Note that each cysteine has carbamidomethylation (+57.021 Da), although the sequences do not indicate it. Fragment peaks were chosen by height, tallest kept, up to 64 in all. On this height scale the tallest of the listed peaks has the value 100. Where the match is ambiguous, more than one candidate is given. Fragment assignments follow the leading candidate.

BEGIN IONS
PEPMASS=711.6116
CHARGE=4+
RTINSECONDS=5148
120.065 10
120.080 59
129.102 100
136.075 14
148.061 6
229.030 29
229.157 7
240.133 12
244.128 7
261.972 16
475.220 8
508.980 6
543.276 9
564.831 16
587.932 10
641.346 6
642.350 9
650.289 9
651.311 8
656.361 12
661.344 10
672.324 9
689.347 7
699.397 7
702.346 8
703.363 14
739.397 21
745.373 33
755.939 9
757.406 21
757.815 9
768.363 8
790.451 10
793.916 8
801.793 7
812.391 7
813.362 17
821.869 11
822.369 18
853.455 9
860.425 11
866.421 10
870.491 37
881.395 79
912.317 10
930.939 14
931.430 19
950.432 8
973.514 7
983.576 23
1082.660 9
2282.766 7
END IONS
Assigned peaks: 120.07 [y1 +T], 650.29 [y6], 813.36 [y7 +Y], 950.43 [y8 +H], 881.40 [y15²⁺], 587.93 [y15³⁺], 930.94 [y16²⁺ +V], 543.28 [b5], 656.36 [b6 +I], 757.41 [b7 +T], 870.49 [b8 +L], 983.58 [b9 +L], 240.13 [b2-H2O], 739.40 [b7-H2O], 853.46 [b8-NH3], 136.08 [immonium Y]
Proposed peptides:
1) KEGDLITLLVPEARDGWHYGESEKT | probable, 90%
Mass error: +1.2 ppm; Matched intensity: 37%; Cleavages seen: 10 of 24; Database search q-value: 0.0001; From protein: BAR/IMD domain-containing adapter protein 2 (BAIAP2, Q9UQB8); Observed mass: 2842.417 Da

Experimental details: The biological material was derived from Homo sapiens. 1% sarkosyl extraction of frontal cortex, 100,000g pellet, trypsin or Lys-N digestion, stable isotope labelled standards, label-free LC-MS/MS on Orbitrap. Sample conditions: material: frontal cortex; clinical group: Alzheimer's disease. Digestion protease: Lys-N. The measurements used Orbitrap Eclipse as the mass spectrometer and HCD for fragmentation.